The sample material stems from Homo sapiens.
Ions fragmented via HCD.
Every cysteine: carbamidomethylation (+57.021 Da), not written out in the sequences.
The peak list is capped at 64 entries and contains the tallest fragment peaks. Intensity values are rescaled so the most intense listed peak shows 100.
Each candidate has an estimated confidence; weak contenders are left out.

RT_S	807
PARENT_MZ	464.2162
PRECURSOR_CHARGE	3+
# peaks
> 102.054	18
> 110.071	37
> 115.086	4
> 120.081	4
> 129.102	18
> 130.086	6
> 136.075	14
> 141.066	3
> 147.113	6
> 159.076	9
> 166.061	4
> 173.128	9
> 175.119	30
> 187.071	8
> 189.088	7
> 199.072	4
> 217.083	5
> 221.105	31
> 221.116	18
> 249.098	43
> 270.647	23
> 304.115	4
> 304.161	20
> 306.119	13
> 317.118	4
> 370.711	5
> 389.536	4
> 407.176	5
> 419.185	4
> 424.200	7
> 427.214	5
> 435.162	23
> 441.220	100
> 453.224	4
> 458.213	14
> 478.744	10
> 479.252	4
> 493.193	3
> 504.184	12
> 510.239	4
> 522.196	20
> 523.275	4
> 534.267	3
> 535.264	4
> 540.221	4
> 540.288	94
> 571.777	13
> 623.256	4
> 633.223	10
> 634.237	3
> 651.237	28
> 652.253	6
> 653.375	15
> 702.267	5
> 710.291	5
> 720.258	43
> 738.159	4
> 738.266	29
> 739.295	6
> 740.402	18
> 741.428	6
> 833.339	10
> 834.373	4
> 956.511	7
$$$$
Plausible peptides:
* (pyro)-QHGESESIVHER, firm
Error: -0.4 ppm; Share of listed intensity explained: 82%; Bond coverage: 10 of 11; Organism: Homo sapiens; Neutral mass: 1389.627 Da; Order not fixed by the main ion series: Q1-H2
Peak assignments: 102.054 Imm-E, 110.071 Imm-H, 159.076 internal-GE-CO, 175.119 y1, 187.071 internal-GE, 189.088 internal-ES-CO, 199.072 internal-ES-H2O, 217.083 internal-ES, 221.105 a2, 221.116 y3^2, 249.098 b2, 270.647 y4^2, 304.115 internal-SES, 304.161 y2, 306.119 b3, 317.118 b6-H2O^2, 370.711 y6^2, 424.200 y3-NH3, 435.162 b4, 441.220 y3, 458.213 precursor-H2O^3, 478.744 y8^2, 504.184 b5-H2O, 522.196 b5, 534.267 y9-H2O^2, 540.288 y4, 571.777 y10^2, 633.223 b6-H2O, 651.237 b6, 653.375 y5, 720.258 b7-H2O, 738.266 b7, 740.402 y6, 833.339 b8-H2O